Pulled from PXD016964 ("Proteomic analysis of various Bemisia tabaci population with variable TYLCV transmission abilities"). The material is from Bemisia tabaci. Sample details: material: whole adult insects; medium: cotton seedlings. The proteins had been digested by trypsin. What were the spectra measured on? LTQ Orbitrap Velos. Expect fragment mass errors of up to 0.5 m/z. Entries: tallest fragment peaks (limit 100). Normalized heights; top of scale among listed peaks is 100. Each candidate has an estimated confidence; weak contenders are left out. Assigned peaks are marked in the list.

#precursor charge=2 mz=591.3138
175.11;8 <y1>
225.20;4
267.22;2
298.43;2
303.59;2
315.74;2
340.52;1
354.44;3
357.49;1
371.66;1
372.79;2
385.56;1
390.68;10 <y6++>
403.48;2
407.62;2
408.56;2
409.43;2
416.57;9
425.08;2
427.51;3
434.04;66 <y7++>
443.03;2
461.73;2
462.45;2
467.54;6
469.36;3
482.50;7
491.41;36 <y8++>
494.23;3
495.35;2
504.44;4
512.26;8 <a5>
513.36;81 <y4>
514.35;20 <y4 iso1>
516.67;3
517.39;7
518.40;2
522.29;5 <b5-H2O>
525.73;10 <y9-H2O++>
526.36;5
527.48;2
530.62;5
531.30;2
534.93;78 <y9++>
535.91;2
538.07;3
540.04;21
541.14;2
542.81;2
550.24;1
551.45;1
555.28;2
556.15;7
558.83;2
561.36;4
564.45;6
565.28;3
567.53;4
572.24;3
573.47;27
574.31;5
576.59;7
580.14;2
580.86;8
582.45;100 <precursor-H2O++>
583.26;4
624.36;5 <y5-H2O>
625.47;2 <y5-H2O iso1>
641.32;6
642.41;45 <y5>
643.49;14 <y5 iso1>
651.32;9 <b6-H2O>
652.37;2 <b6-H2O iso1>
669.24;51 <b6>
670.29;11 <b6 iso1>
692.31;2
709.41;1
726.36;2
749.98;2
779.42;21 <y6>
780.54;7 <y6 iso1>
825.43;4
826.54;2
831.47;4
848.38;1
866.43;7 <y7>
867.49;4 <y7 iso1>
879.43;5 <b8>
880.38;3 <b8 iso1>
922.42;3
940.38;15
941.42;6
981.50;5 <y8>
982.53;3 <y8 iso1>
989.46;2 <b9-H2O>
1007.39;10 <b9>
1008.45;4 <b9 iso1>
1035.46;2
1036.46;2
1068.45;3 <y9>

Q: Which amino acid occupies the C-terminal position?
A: Arginine, R.

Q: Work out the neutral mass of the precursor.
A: Multiplying (m/z − 1.00728) by 2 gives a neutral mass of 1180.613 Da.

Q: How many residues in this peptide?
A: The peptide is 10 residues long.

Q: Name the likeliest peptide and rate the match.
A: ISDSHEPIKR
Estimated confidence: good

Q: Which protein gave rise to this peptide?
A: Small ribosomal subunit protein mS26 (BEMITA_LOCUS13605, A0A9P0ANW1), residues 227 to 236.

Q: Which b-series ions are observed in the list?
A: b6, b8 and b9.